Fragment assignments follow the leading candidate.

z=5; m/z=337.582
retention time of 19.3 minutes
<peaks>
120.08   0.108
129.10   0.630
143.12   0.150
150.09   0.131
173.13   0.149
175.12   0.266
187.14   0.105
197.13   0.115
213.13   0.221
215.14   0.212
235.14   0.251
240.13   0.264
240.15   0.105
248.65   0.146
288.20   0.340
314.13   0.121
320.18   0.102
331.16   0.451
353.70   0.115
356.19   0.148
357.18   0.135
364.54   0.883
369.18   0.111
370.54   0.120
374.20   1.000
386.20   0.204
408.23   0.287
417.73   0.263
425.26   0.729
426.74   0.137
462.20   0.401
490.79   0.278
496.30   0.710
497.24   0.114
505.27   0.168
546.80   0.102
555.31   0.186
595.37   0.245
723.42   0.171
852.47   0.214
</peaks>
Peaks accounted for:
y1 175.12
y3 2+ 213.13
y4 2+ 248.65
y2 288.20
b3-NH3 314.13
b3 331.16
y6-NH3 2+ 353.70
internal EQV 357.18
y9 3+ 370.54
internal KEQ 386.20
y10 3+ 408.23
y7-H2O 2+ 417.73
y3 425.26
y7 2+ 426.74
b4 462.20
y8 2+ 490.79
y4 496.30
y9 2+ 555.31
y5 595.37
y6 723.42
y7 852.47
Shortlist: {"KSDMLEKEQVAHIR": "confident, 99%"}
Modifications: none
Chemical formula: C71H122N22O23S
Theoretical neutral mass: 1682.8774 Da
Cleavages seen: 11 of 13
Protein's organism: Homo sapiens
Measured neutral mass: 1682.874 Da
Order not shown by the fragments: K1-D3

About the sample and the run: The sample derives from Homo sapiens. Sample conditions: strain: A549; material: cells; treatment: TNF-alpha; extract: FLAG-TNF receptor complex pull-down, in-gel digestion; method: SILAC labelling; fraction: 5. The proteins were cleaved with trypsin. Method used for fragmentation: HCD.